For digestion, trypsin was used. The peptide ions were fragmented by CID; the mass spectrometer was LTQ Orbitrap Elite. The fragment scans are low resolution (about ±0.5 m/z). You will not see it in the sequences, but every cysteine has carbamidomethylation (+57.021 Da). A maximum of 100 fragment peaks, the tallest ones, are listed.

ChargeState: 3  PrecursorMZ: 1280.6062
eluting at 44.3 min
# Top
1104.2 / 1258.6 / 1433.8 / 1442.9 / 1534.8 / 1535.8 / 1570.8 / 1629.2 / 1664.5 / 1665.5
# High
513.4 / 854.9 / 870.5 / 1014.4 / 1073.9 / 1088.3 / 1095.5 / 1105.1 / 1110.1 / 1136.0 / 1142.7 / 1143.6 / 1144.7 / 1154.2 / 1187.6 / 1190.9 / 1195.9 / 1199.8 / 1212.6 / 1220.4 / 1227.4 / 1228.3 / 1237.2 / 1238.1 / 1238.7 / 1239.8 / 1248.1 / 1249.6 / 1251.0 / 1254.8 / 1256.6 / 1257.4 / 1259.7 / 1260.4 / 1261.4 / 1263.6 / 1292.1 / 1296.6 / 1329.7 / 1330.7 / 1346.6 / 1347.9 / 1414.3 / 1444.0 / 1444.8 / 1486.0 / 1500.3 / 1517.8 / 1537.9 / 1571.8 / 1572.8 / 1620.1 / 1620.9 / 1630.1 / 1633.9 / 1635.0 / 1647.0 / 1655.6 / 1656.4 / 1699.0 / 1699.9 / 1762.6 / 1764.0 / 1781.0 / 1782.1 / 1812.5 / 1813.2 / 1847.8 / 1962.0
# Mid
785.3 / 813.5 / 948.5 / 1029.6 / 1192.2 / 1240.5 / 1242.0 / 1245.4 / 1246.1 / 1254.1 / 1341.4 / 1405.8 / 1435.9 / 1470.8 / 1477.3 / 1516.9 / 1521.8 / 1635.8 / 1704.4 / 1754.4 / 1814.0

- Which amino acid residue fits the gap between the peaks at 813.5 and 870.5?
  The match is glycine (G): gap 57.0, residue mass 57.0.

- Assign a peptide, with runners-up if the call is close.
  1) AAEESREQIEDAIQGADM(ox)VFVTSGM(ox)GGGTGTGAAPVVAK	confident

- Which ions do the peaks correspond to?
  * 513.4 = y5
* 813.5 = y9
* 870.5 = y10
* 1014.4 = b9 or y22^2
* 1104.2 = b20^2
* 1142.7 = y14
* 1143.6 = b10
* 1144.7 = b10 13C
* 1199.8 = y26^2
* 1238.7 = b23-H2O^2
* 1258.6 = b11
* 1259.7 = b11 13C
* 1329.7 = b12 or y16-NH3
* 1346.6 = y16
* 1433.8 = y17
* 1486.0 = b29^2
* 1517.8 = y18-NH3
* 1534.8 = y18
* 1535.8 = y18 13C
* 1570.8 = b14
* 1571.8 = b14 13C
* 1633.9 = y19
* 1635.0 = y19 13C
* 1664.5 = b34^2
* 1699.0 = b16
* 1699.9 = b16 13C
* 1762.6 = b36^2
* 1781.0 = y20
* 1782.1 = y20 13C
* 1847.8 = b38^2

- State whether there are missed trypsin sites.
  1, C-terminal to R6.

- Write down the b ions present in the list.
  b10, b11, b14, b16, b20, b29, b34, b36 and b38.

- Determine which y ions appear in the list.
  y5, y9, y10, y14, y16, y17, y18, y19, y20 and y26.

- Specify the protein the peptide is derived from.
  Cell division protein FtsZ (ftsZ, P0A031), residues 81 to 119 (not unique: other genes encoding it, 1).